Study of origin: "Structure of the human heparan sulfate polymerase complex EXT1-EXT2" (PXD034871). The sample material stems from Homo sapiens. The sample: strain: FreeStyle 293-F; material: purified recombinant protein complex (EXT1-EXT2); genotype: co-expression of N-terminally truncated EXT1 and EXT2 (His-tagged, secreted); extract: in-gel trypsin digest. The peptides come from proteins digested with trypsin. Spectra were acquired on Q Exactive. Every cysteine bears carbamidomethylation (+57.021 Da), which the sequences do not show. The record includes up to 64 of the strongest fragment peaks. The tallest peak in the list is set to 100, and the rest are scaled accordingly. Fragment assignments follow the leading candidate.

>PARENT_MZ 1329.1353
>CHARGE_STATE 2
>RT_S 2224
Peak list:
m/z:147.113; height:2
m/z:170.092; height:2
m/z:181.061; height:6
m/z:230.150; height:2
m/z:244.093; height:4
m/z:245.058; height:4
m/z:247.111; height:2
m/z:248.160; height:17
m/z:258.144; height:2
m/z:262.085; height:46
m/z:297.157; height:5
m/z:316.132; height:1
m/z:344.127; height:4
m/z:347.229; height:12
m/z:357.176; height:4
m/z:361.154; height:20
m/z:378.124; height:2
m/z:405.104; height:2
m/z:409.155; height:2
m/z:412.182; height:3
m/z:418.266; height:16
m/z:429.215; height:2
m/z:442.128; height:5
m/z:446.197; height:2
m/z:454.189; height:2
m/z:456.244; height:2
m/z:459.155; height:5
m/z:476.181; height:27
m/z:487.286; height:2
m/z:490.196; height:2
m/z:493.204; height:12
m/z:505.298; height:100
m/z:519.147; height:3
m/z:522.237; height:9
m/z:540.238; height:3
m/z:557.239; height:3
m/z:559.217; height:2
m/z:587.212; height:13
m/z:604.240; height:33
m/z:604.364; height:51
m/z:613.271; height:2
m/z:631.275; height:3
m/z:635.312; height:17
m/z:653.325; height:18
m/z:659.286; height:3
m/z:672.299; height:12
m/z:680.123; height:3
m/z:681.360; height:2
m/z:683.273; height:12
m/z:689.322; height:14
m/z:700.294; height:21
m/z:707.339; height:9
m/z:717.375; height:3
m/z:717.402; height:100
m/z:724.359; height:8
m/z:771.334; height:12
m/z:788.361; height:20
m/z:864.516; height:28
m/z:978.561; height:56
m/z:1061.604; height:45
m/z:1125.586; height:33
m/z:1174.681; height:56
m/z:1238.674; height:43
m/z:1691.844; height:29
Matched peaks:
147.113 y1
248.160 y2
347.229 y3
418.266 y4
505.298 y5
604.364 y6
864.516 y8
978.561 y9
1238.674 y11
262.085 b2
361.154 b3
476.181 b4
604.240 b5
788.361 b7
230.150 y2-H2O
487.286 y5-H2O
1061.604 y10-CH4SO
1174.681 y11-CH4SO
245.058 b2-NH3
297.157 b3-CH4SO
344.127 b3-NH3
412.182 b4-CH4SO
459.155 b4-NH3
540.238 b5-CH4SO
587.212 b5-NH3
653.325 b6-CH4SO
700.294 b6-NH3
724.359 b7-CH4SO
771.334 b7-NH3
244.093 int(DQ)
247.111 int(M[+15.9949]V)
258.144 int(VSA)
357.176 int(DQL)
409.155 int(M[+15.9949]NF)
456.244 int(VDQL)
490.196 int(M[+15.9949]VDQ)
519.147 int(NCED)
522.237 int(LM[+15.9949]NF)
Best match: NM[+15.9949]VDQLANCEDILM[+15.9949]NFLVSAVTK
Reliability: confident, 99%
Not ruled out: none close
Modified residues: oxidation on M2 and oxidation on M14; Calculated monoisotopic mass: 2656.2547 Da; Precursor error: +0.5 ppm; Cleavages seen: 14 of 22; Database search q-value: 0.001; From protein: Exostosin-1 (EXT1, Q16394); Residues: 644-666; Order not shown by the fragments: N1-M2, L6-A7, N8-I12, L13-M14, F16-L17